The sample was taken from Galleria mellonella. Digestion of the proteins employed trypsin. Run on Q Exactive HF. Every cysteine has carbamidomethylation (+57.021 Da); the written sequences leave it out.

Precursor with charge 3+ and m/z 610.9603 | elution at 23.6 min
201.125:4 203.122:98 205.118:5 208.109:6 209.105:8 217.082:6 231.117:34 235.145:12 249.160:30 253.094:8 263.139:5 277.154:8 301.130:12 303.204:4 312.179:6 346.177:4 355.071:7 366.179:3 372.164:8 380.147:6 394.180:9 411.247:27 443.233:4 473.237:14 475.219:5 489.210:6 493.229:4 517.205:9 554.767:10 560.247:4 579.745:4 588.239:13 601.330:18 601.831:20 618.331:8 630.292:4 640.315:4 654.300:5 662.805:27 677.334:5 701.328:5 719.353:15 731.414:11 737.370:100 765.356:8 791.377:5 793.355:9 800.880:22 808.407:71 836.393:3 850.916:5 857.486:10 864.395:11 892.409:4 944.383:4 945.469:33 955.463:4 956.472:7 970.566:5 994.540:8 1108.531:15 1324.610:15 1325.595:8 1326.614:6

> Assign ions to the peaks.
312.179: y2 +HR, 411.247: y3 +V, 640.315: y5 +ND, 737.370: y6 +P, 808.407: y7 +A, 945.469: y8 +H, 473.237: y8++, 1108.531: y9 +Y, 554.767: y9++, 1324.610: y11 +SE, 662.805: y11++, 719.353: y12++ +I, 800.880: y13++ +Y, 231.117: b2 +MV, 394.180: b3 +Y, 791.377: y7-NH3, 203.122: a2, 201.125: int IS, 209.105: int HA, 217.082: int SE, 235.145: int VY-CO, 249.160: int YI-CO, 263.139: int VY, 277.154: int YI, 301.130: int YH, 380.147: int SEY, 493.229: int YISE, 517.205: int SEYH

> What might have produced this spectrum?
{"MVYISEYHAPNDVHR": 0.99}

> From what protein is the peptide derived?
Acidic juvenile hormone-suppressible protein 1 (LOC113516266, A0ABM3N002), residues 631 to 645; number of other genes with the same peptide: 1.